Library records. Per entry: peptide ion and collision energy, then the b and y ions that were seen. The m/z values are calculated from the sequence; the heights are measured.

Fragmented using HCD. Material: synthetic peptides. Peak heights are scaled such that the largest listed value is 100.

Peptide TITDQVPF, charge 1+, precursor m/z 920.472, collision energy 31
215.139; 67 b2
263.139; 100 y2
316.187; 38 b3
431.214; 28 b4
559.272; 76 b5
658.341; 76 b6

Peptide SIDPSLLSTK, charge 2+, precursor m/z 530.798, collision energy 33
147.113; 7 y1
201.123; 42 b2
248.160; 5 y2
316.150; 16 b3
335.193; 23 y3
373.226; 23 y7^2
413.203; 7 b4
430.740; 3 y8^2
448.277; 19 y4
561.361; 9 y5
613.319; 5 b6
648.393; 22 y6
745.445; 100 y7
860.472; 71 y8

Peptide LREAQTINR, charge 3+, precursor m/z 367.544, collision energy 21
175.119; 7 y1
200.121; 3 b3^2
201.627; 7 y3^2
235.640; 8 b4^2
252.150; 8 y4^2
270.192; 6 b2
289.162; 89 y2
299.669; 18 b5^2
350.193; 18 b6^2
399.235; 18 b3
402.246; 72 y3
470.272; 44 b4
494.270; 6 y8^2
503.294; 100 y4
598.331; 30 b5
631.352; 3 y5
699.378; 15 b6

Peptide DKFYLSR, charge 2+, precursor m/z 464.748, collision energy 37
175.119; 23 y1
244.129; 13 b2
262.151; 9 y2
375.235; 20 y3
391.198; 10 b3
407.235; 1 y6^2
538.298; 73 y4
667.345; 5 b5
685.367; 100 y5

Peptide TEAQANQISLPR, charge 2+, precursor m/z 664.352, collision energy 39
175.119; 31 y1
231.098; 100 b2
272.172; 67 y2
302.135; 21 b3
385.256; 14 y3
430.193; 5 b4
472.288; 56 y4
585.372; 40 y5
713.430; 29 y6
743.332; 6 b7
827.473; 51 y7
898.510; 85 y8
1026.569; 31 y9
1097.606; 37 y10

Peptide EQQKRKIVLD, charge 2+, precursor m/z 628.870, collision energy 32
247.129; 16 y2
258.108; 7 b2
346.197; 4 y3
386.167; 2 b3
399.733; 3 b6^2
456.275; 17 b7^2
500.319; 5 y8^2
505.809; 73 b8^2
562.351; 100 b9^2
564.348; 10 y9^2
587.376; 2 y5
670.363; 3 b5
743.477; 7 y6
798.458; 7 b6
871.572; 6 y7
911.542; 12 b7
999.631; 8 y8
1010.611; 7 b8

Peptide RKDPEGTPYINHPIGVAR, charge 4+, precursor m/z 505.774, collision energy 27
175.119; 1 y1
200.619; 1 b3^2
306.695; 30 y6^2
313.666; 12 b5^2
342.177; 4 b6^2
375.224; 2 y7^2
392.701; 23 b7^2
400.230; 13 b3
402.246; 11 y4
412.900; 60 y11^3
432.246; 4 y8^2
441.227; 2 b8^2
446.582; 4 y12^3
470.237; 7 b12^3
488.788; 10 y9^2
515.330; 5 y5
522.759; 4 b9^2
540.955; 9 y15^3
570.320; 15 y10^2
579.301; 2 b10^2
612.383; 28 y6
618.846; 100 y11^2
626.326; 6 b5
636.323; 9 b11^2
669.370; 4 y12^2
683.347; 5 b6
697.881; 11 y13^2
704.852; 7 b12^2
749.442; 2 y7
784.395; 13 b7
863.485; 4 y8

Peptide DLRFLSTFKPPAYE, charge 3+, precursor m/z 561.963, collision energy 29
148.060; 92 y1
229.118; 7 b2
311.124; 42 y2
323.190; 1 b5^2
366.706; 2 b6^2
385.219; 5 b3
426.219; 1 y7^2
476.742; 1 y8^2
479.214; 2 y4
490.764; 6 b8^2
532.288; 7 b4
554.811; 1 b9^2
576.266; 30 y5
603.338; 8 b10^2
645.372; 17 b5
651.864; 2 b11^2
687.382; 100 b12^2
704.361; 13 y6
728.385; 5 y12^2
732.404; 11 b6
768.914; 78 b13^2
833.452; 10 b7
851.430; 9 y7
952.477; 4 y8
980.520; 17 b8
1039.510; 2 y9
1108.615; 8 b9

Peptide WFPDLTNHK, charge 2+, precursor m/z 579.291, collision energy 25
147.113; 1 y1
334.155; 22 b2
412.717; 51 y7^2
486.251; 6 y8^2
499.262; 2 y4
612.346; 5 y5
727.373; 4 y6
824.426; 100 y7
971.495; 4 y8

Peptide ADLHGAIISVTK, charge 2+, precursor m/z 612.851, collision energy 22
147.113; 7 y1
187.071; 1 b2
248.160; 16 y2
300.155; 2 b3
347.229; 3 y3
434.261; 9 y4
437.214; 28 b4
463.277; 52 y9^2
494.236; 6 b5
519.819; 100 y10^2
539.798; 3 b11^2
547.345; 6 y5
565.273; 7 b6
577.332; 5 y11^2
660.429; 5 y6
678.357; 6 b7
731.466; 6 y7
788.488; 38 y8
791.441; 6 b8
878.473; 3 b9
925.547; 5 y9
977.541; 2 b10
1078.589; 3 b11

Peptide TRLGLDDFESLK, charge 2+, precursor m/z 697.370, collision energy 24
147.113; 55 y1
258.156; 10 b2
260.197; 32 y2
347.229; 56 y3
476.271; 12 y4
541.346; 8 b5
567.775; 35 b10^2
623.340; 95 y5
656.373; 68 b6
738.367; 62 y6
771.400; 100 b7
853.394; 11 y7
918.468; 14 b8
1023.499; 14 y9
1047.510; 77 b9
1134.543; 58 b10
1136.583; 25 y10
1247.627; 95 b11